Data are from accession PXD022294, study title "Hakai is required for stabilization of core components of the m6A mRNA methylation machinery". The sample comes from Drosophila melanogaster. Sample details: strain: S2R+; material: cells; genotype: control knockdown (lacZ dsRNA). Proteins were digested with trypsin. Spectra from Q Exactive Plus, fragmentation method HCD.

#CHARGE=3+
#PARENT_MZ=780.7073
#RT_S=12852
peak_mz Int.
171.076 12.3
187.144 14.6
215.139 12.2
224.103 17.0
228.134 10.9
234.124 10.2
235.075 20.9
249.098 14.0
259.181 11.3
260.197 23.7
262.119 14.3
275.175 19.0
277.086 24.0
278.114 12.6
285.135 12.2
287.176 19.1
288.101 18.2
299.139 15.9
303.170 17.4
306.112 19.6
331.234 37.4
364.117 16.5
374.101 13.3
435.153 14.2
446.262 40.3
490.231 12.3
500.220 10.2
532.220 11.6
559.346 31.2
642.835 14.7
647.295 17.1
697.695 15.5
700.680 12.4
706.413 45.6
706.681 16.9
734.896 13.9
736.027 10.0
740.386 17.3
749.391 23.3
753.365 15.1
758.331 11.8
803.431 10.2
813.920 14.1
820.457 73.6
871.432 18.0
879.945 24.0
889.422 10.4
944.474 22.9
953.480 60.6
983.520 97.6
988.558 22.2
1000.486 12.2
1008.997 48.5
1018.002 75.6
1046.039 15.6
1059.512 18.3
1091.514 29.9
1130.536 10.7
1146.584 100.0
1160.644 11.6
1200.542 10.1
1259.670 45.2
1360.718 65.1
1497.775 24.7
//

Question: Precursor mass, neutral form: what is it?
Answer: With 1.00728 as the proton mass, (m/z − 1.00728) × 3 = 2339.100 Da.

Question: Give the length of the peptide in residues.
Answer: The peptide is 19 residues long.

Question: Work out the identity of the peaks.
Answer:
  260.197 y2
  331.234 y3
  446.262 y4
  559.346 y5
  706.413 y6
  820.457 y7
  983.520 y8
  1146.584 y9
  1259.670 y10
  1360.718 y11
  1497.775 y12
  749.391 y12^2+
  879.945 y14^2+
  953.480 y15^2+
  1018.002 y16^2+
  1091.514 y17^2+
  306.112 b3
  435.153 b4
  803.431 y7-NH3
  740.386 y12-H2O^2+
  813.920 y13-H2O^2+
  871.432 y14-NH3^2+
  944.474 y15-H2O^2+
  1008.997 y16-H2O^2+
  288.101 b3-H2O
  532.220 b9-H2O^2+
  278.114 a3
  187.144 internal-TL-CO
  215.139 internal-TL
  234.124 internal-FN-CO
  235.075 internal-SM[Oxidation]
  262.119 internal-FN
  277.086 internal-M[Oxidation]E
  285.135 internal-FH
  364.117 internal-SM[Oxidation]E
  490.231 internal-NFLD

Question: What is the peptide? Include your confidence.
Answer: ASM[Oxidation]EFNFHTLYYNFLDALK
Reliability: high, 99%